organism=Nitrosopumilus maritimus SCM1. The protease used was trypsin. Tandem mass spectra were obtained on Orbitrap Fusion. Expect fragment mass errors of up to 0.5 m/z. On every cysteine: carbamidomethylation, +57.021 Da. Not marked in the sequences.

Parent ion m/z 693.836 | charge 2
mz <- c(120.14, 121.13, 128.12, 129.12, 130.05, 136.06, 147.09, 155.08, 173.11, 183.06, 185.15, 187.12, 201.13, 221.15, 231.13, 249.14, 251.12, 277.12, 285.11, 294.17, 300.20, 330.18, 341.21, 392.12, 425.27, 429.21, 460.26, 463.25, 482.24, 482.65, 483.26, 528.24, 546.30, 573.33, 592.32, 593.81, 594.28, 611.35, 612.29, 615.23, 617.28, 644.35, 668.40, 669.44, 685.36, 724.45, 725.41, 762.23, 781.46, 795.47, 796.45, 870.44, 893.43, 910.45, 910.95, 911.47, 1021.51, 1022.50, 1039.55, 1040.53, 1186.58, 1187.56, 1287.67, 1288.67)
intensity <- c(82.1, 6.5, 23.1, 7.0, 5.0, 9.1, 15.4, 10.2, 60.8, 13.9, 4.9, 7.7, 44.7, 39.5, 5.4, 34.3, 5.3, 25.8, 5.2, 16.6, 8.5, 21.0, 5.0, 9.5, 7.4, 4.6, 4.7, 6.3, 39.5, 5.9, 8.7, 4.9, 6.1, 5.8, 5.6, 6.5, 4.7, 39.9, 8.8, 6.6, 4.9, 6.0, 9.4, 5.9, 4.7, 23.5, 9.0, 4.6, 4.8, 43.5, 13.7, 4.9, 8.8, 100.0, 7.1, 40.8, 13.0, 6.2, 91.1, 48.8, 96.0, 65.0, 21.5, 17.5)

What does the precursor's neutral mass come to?
The value is 1385.657 Da, the product of (m/z − 1.00728) and 2.

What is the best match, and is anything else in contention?
VTFEDALEGMFK [secure]

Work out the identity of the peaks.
[(120.14, "imm F"), (147.09, "y1+"), (173.11, "a2+"), (183.06, "b2-H2O+"), (201.13, "b2+"), (277.12, "y2-NH3+"), (294.17, "y2+"), (330.18, "b3-H2O+"), (425.27, "y3+"), (460.26, "b4-NH3+"), (482.24, "y4+"), (592.32, "b5+"), (593.81, "y10++"), (594.28, "y5-NH3+"), (611.35, "y5+"), (612.29, "y5+ M+1"), (644.35, "y11++"), (724.45, "y6+"), (725.41, "y6+ M+1"), (795.47, "y7+"), (796.45, "y7+ M+1"), (893.43, "y8-NH3+"), (910.45, "y8+"), (1021.51, "y9-H2O+"), (1039.55, "y9+"), (1040.53, "y9+ M+1"), (1186.58, "y10+"), (1187.56, "y10+ M+1"), (1287.67, "y11+"), (1288.67, "y11+ M+1")]

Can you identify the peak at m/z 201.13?
m/z: 201.13 | Ion: b2+ | Description: the first 2 residues (VT), charge 1+

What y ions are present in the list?
y1, y2, y3, y4, y5, y6, y7, y8, y9, y10 and y11.

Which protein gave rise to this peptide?
Transcription factor E (tfe, A9A625), residues 125 to 136.

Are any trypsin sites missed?
Count: 0.